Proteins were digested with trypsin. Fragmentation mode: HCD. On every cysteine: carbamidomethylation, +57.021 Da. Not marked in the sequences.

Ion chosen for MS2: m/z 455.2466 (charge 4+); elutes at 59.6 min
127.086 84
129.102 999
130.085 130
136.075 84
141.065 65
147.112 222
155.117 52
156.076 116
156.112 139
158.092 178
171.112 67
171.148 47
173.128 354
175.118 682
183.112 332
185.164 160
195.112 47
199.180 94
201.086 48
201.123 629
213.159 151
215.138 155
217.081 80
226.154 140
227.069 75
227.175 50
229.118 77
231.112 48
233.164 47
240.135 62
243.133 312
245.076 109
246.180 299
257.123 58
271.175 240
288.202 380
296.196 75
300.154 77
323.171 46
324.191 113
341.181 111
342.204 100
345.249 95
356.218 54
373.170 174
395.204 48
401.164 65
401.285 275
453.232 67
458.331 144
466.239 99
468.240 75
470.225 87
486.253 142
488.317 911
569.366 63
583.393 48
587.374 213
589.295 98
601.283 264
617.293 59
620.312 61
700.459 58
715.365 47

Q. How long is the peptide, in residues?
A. The peptide is 15 residues long.

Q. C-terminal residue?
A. Arginine (R).

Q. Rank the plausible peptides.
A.
1) DLKEDPKDEFLSLLR, confident

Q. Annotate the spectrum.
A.
  158.092 y1-NH3
  175.118 y1
  201.123 a2
  229.118 b2
  271.175 y2-NH3
  288.202 y2
  341.181 int. DPK
  373.170 int. KED
  401.285 y3
  468.240 b4-H2O
  470.225 int. KEDP
  486.253 b4
  488.317 y4
  583.393 y5-H2O
  601.283 b5
  617.293 int. PKDEF

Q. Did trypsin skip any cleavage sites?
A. 2 found, after K3 and K7.

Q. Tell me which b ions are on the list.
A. b2, b4 and b5.